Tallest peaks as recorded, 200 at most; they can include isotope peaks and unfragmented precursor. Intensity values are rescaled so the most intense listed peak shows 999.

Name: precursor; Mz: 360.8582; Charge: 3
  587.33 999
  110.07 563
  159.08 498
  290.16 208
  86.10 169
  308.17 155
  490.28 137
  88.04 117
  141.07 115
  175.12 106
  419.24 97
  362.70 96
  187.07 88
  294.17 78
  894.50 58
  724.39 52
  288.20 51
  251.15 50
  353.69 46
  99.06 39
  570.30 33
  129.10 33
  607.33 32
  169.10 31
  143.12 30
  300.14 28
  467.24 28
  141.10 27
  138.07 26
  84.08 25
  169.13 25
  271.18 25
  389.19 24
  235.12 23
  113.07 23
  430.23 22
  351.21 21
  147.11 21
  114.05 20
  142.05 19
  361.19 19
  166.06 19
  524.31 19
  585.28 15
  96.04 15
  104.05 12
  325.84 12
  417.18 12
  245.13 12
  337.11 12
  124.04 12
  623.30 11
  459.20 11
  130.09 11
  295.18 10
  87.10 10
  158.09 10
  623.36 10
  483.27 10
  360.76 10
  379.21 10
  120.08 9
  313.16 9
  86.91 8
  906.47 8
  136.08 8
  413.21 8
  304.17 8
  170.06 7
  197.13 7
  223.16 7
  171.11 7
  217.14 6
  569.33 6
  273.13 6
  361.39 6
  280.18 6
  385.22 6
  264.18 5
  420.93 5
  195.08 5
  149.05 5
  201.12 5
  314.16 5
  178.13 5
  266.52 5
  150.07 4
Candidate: DAGLHPAMLR (99%)
PTMs: none; Calculated monoisotopic mass: 1079.5546 Da; Mass error: -1.7 ppm; Explained intensity: 77%; Backbone bonds with an ion: 8 of 9; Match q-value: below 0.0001; Organism: Sordaria macrospora; Order not fixed by the main ion series: G3-L4
What each peak is: imm L/I (86.10), imm L/I iso1 (87.10), a1 (88.04), imm M (104.05), imm H (110.07), internal PA-CO (141.10), internal GL-CO (143.12), y1-NH3 (158.09), a2 (159.08), internal PA (169.10), internal GL (171.11), y1 (175.12), b2 (187.07), internal LH-CO (223.16), internal HP (235.12), internal LH (251.15), y2-NH3 (271.18), y2 (288.20), y5^2 (294.17), internal PAM (300.14), internal GLH (308.17), y6^2 (362.70), internal AGLH (379.21), y3 (419.24), y9^2 (483.27), y4 (490.28), y5-NH3 (570.30), y5 (587.33), y6 (724.39), y8 (894.50)

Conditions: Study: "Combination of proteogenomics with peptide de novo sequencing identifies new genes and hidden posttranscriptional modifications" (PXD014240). The analysed material came from Sordaria macrospora. Conditions of this sample: strain: R19027 (wild type); genotype: wild type; genome: PRJNA391581; material: mycelium; time: 7 days; medium: BMM liquid medium; method: trypsin digestion, pH 8. Proteins were cut into peptides with trypsin.